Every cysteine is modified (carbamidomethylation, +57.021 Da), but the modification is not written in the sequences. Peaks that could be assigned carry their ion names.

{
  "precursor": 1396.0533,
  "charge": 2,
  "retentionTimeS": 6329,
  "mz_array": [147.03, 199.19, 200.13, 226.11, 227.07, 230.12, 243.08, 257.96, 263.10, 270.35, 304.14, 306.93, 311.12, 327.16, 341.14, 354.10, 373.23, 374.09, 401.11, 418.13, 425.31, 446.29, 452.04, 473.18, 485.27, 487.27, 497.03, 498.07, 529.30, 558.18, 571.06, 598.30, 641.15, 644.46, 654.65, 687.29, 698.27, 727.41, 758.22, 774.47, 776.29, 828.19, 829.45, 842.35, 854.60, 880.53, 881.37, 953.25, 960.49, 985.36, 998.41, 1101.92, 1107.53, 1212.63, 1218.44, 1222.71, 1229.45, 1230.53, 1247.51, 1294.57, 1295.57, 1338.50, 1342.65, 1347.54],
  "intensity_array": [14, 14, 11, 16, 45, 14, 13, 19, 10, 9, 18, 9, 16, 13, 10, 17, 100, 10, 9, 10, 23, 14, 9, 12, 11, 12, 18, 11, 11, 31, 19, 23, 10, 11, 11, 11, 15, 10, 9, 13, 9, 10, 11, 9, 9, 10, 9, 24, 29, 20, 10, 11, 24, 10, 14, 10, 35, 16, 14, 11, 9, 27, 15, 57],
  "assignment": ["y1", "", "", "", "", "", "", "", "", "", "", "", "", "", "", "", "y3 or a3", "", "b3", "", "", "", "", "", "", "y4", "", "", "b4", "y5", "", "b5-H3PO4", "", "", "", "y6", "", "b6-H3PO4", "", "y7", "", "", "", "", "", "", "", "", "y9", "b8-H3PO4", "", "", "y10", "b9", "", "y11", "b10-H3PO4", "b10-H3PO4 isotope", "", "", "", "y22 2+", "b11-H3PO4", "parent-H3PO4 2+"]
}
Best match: DREQS[+79.9663]EEEEDIEDFGESEANPEK [high, 99%]
Elemental formula: C109H164N29O55P
Theoretical neutral mass: 2790.0665 Da
Bond coverage: 12 of 22
Taxon: Saccharomyces cerevisiae
Neutral mass: 2790.092 Da

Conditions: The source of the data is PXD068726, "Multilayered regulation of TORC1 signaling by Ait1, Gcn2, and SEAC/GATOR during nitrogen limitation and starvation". The sample analysed here came from Saccharomyces cerevisiae. Proteins were digested with trypsin. MS instrument: Orbitrap Fusion Lumos. Expect fragment mass errors of up to 0.5 m/z.